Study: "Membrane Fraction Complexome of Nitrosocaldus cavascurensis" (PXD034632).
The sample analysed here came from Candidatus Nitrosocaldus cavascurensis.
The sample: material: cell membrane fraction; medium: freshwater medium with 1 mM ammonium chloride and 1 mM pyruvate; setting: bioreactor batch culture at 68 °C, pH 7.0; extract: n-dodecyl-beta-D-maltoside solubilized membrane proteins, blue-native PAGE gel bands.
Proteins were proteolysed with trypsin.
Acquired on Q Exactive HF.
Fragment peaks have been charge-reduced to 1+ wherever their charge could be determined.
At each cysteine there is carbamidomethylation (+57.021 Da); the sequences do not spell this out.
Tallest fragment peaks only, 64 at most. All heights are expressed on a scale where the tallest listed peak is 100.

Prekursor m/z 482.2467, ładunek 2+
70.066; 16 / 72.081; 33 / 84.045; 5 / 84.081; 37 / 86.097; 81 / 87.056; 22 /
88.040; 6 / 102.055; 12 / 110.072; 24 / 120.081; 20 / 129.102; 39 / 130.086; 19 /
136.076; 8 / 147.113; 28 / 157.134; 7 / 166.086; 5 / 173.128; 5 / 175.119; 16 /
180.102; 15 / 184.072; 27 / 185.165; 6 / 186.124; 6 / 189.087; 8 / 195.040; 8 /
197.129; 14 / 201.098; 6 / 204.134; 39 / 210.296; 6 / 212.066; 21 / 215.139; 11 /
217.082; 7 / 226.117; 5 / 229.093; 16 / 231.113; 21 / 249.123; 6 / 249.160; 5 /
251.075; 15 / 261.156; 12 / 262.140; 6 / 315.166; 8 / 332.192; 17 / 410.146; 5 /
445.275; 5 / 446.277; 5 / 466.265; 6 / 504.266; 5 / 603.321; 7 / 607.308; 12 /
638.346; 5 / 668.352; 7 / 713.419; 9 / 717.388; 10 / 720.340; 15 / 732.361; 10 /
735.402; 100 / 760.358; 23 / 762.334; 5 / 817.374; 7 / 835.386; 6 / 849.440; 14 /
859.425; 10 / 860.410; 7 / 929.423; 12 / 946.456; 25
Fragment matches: immonium P 70.066 | immonium K-NH3 84.081 | immonium L/I 86.097 | a1 87.056 | y1-H2O 129.102 | y1-NH3 130.086 | y1 147.113 | y2-H2O 186.124 | a2 201.098 | y2 204.134 | b2-NH3 212.066 | b2 229.093 | y6 638.346 | y7-H2O 717.388 | a7 732.361 | y7 735.402 | b7 760.358 | b8 817.374 | y8 849.440
Proposed sequence: NNPGILEGK + a sodium ion in place of a proton (+21.982 Da) (site open), 0.90
Protein match: K(+)-insensitive pyrophosphate-energized proton pump (hppA, A0A2K5AQX4) | Organism: Candidatus Nitrosocaldus